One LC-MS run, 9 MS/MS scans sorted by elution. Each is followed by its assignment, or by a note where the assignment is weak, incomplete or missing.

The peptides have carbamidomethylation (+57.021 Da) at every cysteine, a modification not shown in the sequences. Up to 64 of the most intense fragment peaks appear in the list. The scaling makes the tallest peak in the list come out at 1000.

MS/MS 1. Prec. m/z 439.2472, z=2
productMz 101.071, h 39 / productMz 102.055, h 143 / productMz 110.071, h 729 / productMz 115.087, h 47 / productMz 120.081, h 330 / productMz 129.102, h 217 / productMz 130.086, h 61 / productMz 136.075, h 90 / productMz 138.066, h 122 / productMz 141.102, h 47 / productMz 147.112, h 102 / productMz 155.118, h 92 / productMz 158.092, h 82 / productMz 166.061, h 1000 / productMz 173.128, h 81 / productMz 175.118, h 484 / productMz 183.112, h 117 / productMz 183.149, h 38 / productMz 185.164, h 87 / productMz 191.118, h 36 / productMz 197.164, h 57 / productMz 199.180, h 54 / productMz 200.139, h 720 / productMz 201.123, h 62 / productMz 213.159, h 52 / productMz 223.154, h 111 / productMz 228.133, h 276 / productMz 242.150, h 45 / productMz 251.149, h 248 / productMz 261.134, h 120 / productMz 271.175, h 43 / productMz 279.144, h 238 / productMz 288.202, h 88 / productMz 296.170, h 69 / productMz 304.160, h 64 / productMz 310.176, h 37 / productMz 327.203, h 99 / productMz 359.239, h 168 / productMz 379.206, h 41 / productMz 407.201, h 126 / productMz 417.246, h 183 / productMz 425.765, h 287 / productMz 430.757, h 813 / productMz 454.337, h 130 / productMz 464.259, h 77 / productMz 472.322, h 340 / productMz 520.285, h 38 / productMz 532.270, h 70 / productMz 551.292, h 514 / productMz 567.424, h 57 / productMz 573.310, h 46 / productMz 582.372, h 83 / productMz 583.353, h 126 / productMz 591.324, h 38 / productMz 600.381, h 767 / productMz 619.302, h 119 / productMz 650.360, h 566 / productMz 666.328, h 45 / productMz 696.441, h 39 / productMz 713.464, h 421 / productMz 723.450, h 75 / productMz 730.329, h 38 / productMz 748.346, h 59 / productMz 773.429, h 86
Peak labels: 175.118 [y1 +R]; 464.259 [y4 +AAF]; 551.292 [y5 +S]; 650.360 [y6 +V]; 228.133 [b2 +NL]; 327.203 [b3 +V]; 158.092 [y1-17]; 310.176 [b3-17]; 200.139 [a2]; 120.081 [Imm-F]
Ranking: {"NLVSAAFR": "good, 95%"}
Modifications: none; Elemental formula: C39H64N12O11; Mass error: -2.2 ppm; Bonds covered: 4 of 7; Neutral mass: 876.480 Da

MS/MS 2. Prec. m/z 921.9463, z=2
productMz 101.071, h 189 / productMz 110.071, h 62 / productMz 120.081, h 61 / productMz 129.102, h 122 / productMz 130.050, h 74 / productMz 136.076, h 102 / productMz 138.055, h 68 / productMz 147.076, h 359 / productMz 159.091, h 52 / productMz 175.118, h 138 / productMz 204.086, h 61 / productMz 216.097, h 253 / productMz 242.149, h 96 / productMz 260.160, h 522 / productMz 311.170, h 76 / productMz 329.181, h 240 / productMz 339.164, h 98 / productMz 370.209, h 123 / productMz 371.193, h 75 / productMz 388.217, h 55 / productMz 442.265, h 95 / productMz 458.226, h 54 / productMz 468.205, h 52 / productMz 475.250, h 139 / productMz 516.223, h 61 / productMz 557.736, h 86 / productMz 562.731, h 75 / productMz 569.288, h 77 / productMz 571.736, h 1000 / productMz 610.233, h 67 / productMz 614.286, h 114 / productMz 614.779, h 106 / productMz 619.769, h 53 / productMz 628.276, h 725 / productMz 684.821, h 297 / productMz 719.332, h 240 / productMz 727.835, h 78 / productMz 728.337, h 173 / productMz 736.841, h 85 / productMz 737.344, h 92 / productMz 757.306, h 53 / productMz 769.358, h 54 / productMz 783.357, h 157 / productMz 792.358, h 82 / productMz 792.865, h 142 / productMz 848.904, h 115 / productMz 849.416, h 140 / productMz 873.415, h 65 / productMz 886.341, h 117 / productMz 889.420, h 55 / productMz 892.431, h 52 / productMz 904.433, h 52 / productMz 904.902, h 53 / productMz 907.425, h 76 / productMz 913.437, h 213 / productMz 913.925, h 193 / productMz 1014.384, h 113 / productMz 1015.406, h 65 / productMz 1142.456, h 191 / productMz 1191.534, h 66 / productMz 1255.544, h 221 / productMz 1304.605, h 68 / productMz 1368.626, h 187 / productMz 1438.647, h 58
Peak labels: 147.076 [y1 +Q]; 260.160 [y2 +L]; 388.217 [y3 +Q]; 475.250 [y4 +S]; 610.233 [b5]; 757.306 [b6 +F]; 886.341 [b7 +E]; 1014.384 [b9 +GA]; 1142.456 [b10 +Q]; 571.736 [b10^2]; 1255.544 [b11 +I]; 628.276 [b11^2]; 1368.626 [b12 +L]; 684.821 [b12^2]; 728.337 [b13^2 +S]; 792.358 [b14^2 +Q]; 848.904 [b15^2 +L]; 130.050 [y1-17]; 242.149 [y2-18]; 370.209 [y3-18]; 371.193 [y3-17]; 458.226 [y4-17]; 562.731 [b10-18^2]; 619.769 [b11-17^2]; 1438.647 [b13-17]; 719.332 [b13-18^2]; 783.357 [b14-18^2]; 913.437 [p-17^2]; 216.097 [int SQ]; 311.170 [int LSQ-18]; 329.181 [int LSQ]; 442.265 [int QILS]; 101.071 [Imm-Q]; 110.071 [Imm-H]; 120.081 [Imm-F]; 792.865 [b14^2 13C]
Ranking: {"M(+15.99)TSHHFEGAQILSQLQ": "good, 95%"}
Modifications: oxidation on M1; Elemental formula: C79H123N23O26S; Mass error: +2.7 ppm; Bonds covered: 10 of 15; Neutral mass: 1841.878 Da

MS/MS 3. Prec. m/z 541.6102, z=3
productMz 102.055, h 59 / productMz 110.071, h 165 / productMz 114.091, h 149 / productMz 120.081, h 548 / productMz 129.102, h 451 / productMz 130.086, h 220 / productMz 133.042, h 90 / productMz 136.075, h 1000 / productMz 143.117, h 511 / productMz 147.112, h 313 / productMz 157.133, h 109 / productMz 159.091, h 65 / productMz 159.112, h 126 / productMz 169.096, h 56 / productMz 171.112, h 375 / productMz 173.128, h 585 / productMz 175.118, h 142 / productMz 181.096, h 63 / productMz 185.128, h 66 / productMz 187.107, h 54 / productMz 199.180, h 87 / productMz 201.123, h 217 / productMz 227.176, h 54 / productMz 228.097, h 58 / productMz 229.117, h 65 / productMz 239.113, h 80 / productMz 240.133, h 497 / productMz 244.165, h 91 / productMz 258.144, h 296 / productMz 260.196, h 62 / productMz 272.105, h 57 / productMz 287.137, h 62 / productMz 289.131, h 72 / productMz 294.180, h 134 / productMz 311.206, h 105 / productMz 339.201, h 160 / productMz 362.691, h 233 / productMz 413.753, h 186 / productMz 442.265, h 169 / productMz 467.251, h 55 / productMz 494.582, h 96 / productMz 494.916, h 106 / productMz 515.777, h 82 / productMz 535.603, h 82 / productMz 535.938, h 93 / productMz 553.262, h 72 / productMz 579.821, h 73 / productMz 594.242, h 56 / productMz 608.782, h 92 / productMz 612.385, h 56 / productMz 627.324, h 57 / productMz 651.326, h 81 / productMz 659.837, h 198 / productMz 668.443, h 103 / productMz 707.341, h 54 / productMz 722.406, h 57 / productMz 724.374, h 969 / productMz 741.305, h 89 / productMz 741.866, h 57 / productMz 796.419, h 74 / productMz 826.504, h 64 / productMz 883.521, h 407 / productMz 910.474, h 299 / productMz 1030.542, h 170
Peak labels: 147.112 [y1 +K]; 294.180 [y2 +F]; 467.251 [y7^2]; 1030.542 [y8 +P]; 515.777 [y8^2]; 579.821 [y9^2 +K]; 659.837 [y10^2 +C]; 494.582 [y11^3 +Y]; 608.782 [b9^2]; 129.102 [y1-18]; 130.086 [y1-17]; 651.326 [y10-17^2]; 287.137 [b2-18]; 114.091 [a1]; 535.603 [p-18^3]; 535.938 [p-17^3]; 110.071 [Imm-H]; 120.081 [Imm-F]; 133.042 [Imm-C(cam)]; 136.075 [Imm-Y]; 494.916 [y11^3 13C]
Ranking: {"(+27.99)-IYCKPHFNQLFK": "fair, 75%"}
Neutral mass: 1621.809 Da

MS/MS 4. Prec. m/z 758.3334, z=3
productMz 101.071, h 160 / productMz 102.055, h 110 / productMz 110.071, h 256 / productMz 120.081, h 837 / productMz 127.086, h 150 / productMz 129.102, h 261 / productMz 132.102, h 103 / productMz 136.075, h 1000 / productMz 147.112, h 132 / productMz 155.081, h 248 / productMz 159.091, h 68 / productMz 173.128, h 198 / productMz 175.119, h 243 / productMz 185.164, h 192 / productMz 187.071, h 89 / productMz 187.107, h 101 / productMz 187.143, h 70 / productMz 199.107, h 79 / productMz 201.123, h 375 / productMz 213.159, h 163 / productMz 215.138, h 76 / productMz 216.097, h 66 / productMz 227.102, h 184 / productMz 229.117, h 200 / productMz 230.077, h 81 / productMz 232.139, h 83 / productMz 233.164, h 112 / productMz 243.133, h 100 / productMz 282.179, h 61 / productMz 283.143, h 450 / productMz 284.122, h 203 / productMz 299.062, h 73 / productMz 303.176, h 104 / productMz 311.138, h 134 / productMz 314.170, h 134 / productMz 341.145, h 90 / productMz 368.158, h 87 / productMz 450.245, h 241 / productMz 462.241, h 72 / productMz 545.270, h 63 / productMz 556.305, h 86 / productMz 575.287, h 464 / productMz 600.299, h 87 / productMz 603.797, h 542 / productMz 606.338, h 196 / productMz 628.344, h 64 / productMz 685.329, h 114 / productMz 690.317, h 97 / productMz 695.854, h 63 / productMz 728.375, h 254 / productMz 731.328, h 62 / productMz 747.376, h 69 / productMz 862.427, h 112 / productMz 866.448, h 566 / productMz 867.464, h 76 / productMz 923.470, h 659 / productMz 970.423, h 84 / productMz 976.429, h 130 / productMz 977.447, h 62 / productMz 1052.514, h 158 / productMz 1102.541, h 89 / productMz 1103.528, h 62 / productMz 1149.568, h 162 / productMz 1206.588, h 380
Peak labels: 132.102 [y1 +L]; 545.270 [y4 +HEF]; 731.328 [y6 +DA]; 600.299 [b5]; 747.376 [b6 +F]; 976.429 [b8 +DN]; 970.423 [y8-17]; 101.071 [Imm-Q]; 102.055 [Imm-E]; 110.071 [Imm-H]; 120.081 [Imm-F]; 136.075 [Imm-Y]
Ranking: {"KENDLFDNYM(+15.99)QQDAHEFL": "fair, 70%"}
Neutral mass: 2271.978 Da

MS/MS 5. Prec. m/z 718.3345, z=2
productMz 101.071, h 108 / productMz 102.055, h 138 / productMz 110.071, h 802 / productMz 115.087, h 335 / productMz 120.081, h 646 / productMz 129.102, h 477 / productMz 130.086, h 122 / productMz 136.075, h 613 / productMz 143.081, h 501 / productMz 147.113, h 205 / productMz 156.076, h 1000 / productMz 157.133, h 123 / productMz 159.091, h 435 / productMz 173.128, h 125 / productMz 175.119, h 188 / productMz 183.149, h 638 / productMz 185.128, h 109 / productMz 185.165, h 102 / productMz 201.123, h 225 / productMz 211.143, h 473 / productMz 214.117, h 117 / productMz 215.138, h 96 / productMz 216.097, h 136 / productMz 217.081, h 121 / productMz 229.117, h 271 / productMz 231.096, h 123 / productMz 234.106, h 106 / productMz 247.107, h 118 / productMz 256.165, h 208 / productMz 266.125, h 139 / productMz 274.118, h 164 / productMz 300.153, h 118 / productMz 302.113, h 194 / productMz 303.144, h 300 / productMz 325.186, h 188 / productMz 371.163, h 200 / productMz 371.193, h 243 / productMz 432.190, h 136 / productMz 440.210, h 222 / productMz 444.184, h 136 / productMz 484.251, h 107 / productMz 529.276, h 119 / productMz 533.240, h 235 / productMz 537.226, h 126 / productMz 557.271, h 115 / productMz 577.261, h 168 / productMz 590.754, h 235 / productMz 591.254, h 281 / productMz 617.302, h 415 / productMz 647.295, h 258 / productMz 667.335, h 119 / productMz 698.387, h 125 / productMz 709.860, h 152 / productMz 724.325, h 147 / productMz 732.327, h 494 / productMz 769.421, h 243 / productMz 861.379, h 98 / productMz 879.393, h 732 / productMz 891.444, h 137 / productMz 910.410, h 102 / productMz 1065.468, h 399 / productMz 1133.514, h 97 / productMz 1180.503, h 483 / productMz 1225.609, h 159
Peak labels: 156.076 [y1 +H]; 303.144 [y2 +F]; 432.190 [y3 +E]; 617.302 [y5 +GK]; 732.327 [y6 +D]; 879.393 [y7 +F]; 1065.468 [y8 +W]; 533.240 [y8^2]; 1180.503 [y9 +D]; 590.754 [y9^2]; 647.295 [y10^2 +I]; 143.081 [b2 +AA]; 256.165 [b3 +I]; 371.193 [b4 +D]; 557.271 [b5 +W]; 1133.514 [b10]; 861.379 [y7-18]; 115.087 [a2]; 529.276 [a5]; 157.133 [int AI-28]; 185.128 [int AI]; 201.123 [int ID-28]; 229.117 [int ID]; 274.118 [int DW-28]; 300.153 [int AID]; 302.113 [int DW]; 102.055 [Imm-E]; 110.071 [Imm-H]; 120.081 [Imm-F]; 159.091 [Imm-W]; 591.254 [y9^2 13C]
Ranking: {"AAIDWFDGKEFH": "firm, 99%"}
Modifications: none; Elemental formula: C68H90N16O19; Mass error: -1.6 ppm; Bonds covered: 9 of 11; Neutral mass: 1434.654 Da

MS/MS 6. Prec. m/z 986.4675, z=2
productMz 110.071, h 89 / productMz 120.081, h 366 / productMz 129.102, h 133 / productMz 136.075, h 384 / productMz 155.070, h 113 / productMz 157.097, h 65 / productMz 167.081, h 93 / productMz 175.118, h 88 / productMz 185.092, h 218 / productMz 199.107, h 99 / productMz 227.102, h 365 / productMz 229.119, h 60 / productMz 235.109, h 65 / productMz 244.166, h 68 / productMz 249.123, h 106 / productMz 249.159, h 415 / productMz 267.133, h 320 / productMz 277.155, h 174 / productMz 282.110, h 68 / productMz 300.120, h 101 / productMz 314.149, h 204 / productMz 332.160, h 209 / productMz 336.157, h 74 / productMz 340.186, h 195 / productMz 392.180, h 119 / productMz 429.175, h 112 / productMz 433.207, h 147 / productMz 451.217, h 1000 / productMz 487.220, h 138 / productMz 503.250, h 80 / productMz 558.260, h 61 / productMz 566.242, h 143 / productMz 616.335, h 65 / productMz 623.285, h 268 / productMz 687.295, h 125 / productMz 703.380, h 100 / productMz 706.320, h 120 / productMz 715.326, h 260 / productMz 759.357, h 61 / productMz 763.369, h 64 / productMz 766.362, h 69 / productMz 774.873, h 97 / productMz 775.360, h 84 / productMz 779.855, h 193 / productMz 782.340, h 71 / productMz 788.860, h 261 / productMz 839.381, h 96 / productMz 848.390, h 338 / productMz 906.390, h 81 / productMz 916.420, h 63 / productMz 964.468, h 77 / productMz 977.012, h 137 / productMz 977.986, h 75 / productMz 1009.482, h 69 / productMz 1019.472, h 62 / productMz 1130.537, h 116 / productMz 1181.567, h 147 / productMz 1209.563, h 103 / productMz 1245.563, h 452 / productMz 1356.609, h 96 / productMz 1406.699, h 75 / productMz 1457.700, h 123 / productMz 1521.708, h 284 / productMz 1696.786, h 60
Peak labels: 267.133 [y2 +FT]; 451.217 [y4 +PS]; 566.242 [y5 +D]; 766.362 [y7 +SL]; 1009.482 [y9 +KD]; 1209.563 [y11 +AE]; 1356.609 [y12 +M(+15.99)]; 848.390 [y15^2 +PEL]; 277.155 [b2 +YL]; 503.250 [b4 +PE]; 616.335 [b5 +L]; 763.369 [b6 +M(+15.99)]; 1406.699 [b12]; 1521.708 [b13 +D]; 249.123 [y2-18]; 336.157 [y3-18]; 433.207 [y4-18]; 839.381 [y15-18^2]; 249.159 [a2]; 157.097 [int PS-28]; 167.081 [int PS-18]; 185.092 [int PS]; 199.107 [int PE-28]; 227.102 [int PE]; 229.119 [int LD]; 235.109 [int SF]; 282.110 [int DPS-18]; 300.120 [int DPS]; 314.149 [int PSF-18]; 332.160 [int PSF]; 340.186 [int LPE]; 487.220 [int PELM(+15.99)]; 558.260 [int PELM(+15.99)A]; 120.081 [Imm-F]; 136.075 [Imm-Y]
Ranking: {"YLPELM(+15.99)AEKDSLDPSFT": "firm, 99%"}
Modifications: oxidation on M6; Elemental formula: C88H134N18O31S; Mass error: +1.1 ppm; Bonds covered: 9 of 16; Neutral mass: 1970.920 Da

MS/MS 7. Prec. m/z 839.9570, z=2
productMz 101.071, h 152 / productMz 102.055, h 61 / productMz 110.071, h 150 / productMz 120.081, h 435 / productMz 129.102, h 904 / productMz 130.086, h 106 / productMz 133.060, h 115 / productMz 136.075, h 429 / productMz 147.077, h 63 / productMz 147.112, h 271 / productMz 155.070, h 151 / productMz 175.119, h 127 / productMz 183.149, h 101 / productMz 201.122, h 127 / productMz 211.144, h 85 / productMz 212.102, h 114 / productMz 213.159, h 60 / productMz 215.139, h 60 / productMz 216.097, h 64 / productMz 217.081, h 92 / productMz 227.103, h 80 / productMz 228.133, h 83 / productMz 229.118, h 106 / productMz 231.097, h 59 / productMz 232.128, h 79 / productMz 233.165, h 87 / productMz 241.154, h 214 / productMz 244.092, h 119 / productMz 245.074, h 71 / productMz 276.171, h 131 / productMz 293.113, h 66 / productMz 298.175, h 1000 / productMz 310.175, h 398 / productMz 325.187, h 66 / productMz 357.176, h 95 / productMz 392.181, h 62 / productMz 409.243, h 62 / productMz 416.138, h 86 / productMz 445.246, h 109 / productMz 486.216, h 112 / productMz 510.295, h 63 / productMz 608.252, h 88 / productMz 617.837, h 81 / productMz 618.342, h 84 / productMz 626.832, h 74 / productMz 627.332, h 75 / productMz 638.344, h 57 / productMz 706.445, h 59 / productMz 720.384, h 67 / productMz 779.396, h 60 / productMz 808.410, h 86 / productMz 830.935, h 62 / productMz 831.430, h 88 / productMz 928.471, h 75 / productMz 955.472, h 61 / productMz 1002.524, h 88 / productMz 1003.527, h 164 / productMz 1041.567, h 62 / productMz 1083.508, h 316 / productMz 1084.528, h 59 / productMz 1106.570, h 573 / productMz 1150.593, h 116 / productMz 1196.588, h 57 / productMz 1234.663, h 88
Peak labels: 147.112 [y1 +K]; 310.175 [y2 +Y]; 409.243 [y3 +V]; 510.295 [y4 +T]; 638.344 [y5 +Q]; 1106.570 [y9]; 1234.663 [y10 +K]; 617.837 [y10^2]; 241.154 [b2 +(+27.99)-VI]; 298.175 [b3 +G]; 445.246 [b4 +F]; 928.471 [b8]; 1041.567 [b9 +I]; 129.102 [y1-18]; 130.086 [y1-17]; 626.832 [b11-18^2]; 213.159 [a2]; 201.122 [int TV]; 227.103 [int PE]; 276.171 [int FK]; 101.071 [Imm-Q]; 102.055 [Imm-E]; 120.081 [Imm-F]; 136.075 [Imm-Y]; 618.342 [y10^2 13C]; 627.332 [b11-18^2 13C]
Ranking: {"(+27.99)-VIGFKPEEIQTVYK": "good, 85%"}
Modifications: formylation on the N-terminus; Elemental formula: C79H123N17O23; Mass error: +1.0 ppm; Bonds covered: 10 of 13; Neutral mass: 1677.899 Da

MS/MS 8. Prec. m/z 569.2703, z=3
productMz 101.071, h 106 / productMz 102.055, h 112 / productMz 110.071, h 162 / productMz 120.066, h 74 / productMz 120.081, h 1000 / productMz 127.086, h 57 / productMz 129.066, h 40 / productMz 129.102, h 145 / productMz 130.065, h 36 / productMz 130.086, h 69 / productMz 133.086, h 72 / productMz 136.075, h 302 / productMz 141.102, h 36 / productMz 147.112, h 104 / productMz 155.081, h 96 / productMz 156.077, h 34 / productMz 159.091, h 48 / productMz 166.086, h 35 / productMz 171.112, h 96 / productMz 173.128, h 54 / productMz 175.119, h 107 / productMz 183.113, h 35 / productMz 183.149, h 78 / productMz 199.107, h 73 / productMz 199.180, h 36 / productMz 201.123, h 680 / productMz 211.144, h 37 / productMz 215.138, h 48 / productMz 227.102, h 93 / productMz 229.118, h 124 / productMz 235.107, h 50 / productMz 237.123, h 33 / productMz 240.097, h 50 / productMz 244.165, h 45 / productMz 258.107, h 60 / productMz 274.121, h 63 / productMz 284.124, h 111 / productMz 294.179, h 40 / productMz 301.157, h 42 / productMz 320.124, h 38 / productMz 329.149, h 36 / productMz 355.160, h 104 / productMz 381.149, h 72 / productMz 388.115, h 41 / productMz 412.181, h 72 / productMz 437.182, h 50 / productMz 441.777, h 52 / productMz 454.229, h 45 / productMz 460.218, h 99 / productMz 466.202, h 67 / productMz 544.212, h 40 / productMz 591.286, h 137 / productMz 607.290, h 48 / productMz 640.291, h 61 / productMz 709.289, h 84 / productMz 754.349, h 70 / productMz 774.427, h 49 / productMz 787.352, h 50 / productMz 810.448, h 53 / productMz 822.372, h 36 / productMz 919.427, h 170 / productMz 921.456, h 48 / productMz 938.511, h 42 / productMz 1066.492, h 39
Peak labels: 166.086 [y1 +F]; 329.149 [y2 +Y]; 466.202 [y3 +H]; 709.289 [y5 +NE]; 822.372 [y6 +I]; 919.427 [y7 +P]; 460.218 [y7^2]; 1066.492 [y8 +F]; 229.118 [b2 +DI]; 640.291 [b6]; 787.352 [b7 +F]; 201.123 [a2]; 127.086 [int GP-28]; 155.081 [int GP]; 171.112 [int IG]; 183.149 [int PI-28]; 199.107 [int PE-28]; 211.144 [int PI]; 227.102 [int PE]; 240.097 [int EQ-18]; 258.107 [int EQ]; 284.124 [int GPE]; 355.160 [int PEQ]; 381.149 [int NEH]; 412.181 [int GPEQ]; 454.229 [int PINE]; 544.212 [int NEHY]; 591.286 [int PINEH]; 754.349 [int PINEHY]; 101.071 [Imm-Q]; 102.055 [Imm-E]; 110.071 [Imm-H]; 120.081 [Imm-F]; 136.075 [Imm-Y]
Ranking: {"DIGPEQFPINEHYF": "firm, 99%"}
Modifications: none; Elemental formula: C80H108N18O24; Mass error: +6.3 ppm; Bonds covered: 8 of 13; Neutral mass: 1704.789 Da

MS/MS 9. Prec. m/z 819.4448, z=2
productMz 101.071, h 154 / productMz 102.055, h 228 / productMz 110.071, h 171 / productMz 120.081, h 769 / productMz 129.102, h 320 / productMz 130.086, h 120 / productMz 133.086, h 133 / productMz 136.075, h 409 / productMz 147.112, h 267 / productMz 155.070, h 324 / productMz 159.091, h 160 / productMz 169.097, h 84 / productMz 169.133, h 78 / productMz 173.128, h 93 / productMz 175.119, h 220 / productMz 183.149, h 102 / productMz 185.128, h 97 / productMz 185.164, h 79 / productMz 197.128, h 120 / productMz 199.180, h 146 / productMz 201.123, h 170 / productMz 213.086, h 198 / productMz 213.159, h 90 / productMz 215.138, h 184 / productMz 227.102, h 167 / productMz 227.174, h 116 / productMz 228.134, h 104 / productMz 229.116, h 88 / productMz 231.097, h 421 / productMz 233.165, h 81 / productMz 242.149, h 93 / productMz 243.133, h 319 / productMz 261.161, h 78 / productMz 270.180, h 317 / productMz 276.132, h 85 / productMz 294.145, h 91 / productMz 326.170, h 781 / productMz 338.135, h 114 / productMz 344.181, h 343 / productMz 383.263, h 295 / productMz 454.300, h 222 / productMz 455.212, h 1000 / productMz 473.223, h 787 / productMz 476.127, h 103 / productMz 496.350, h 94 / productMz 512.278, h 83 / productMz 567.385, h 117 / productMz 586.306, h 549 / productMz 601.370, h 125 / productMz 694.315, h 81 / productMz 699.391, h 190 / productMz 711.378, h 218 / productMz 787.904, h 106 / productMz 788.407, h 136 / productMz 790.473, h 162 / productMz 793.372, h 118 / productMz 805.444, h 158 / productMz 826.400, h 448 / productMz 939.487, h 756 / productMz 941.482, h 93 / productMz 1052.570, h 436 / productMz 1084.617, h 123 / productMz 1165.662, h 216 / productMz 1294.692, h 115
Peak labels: 147.112 [y1 +K]; 512.278 [y4 +EHV]; 711.378 [y6 +AQ]; 826.400 [y7 +D]; 939.487 [y8 +L]; 1052.570 [y9 +I]; 1165.662 [y10 +L]; 1294.692 [y11 +E]; 243.133 [b2 +(+27.99)-TL]; 344.181 [b3 +T]; 473.223 [b4 +E]; 586.306 [b5 +L]; 699.391 [b6 +I]; 129.102 [y1-18]; 130.086 [y1-17]; 326.170 [b3-18]; 455.212 [b4-18]; 102.055 [a1]; 215.138 [a2]; 199.180 [int LI-28]; 201.123 [int LD-28]; 213.086 [int TE-18]; 227.174 [int LI]; 229.116 [int LD]; 231.097 [int TE]; 101.071 [Imm-Q]; 110.071 [Imm-H]
Ranking: {"(+27.99)-TLTELILDAQEHVK": "good, 85%"}
Modifications: formylation on the N-terminus; Elemental formula: C72H120N18O25; Mass error: +4.8 ppm; Bonds covered: 9 of 13; Neutral mass: 1636.875 Da

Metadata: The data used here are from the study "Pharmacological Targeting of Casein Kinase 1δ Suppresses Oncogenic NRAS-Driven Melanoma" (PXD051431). The sample was prepared from Homo sapiens. Protease: trypsin. The measurements used Q Exactive as the mass spectrometer and HCD for fragmentation.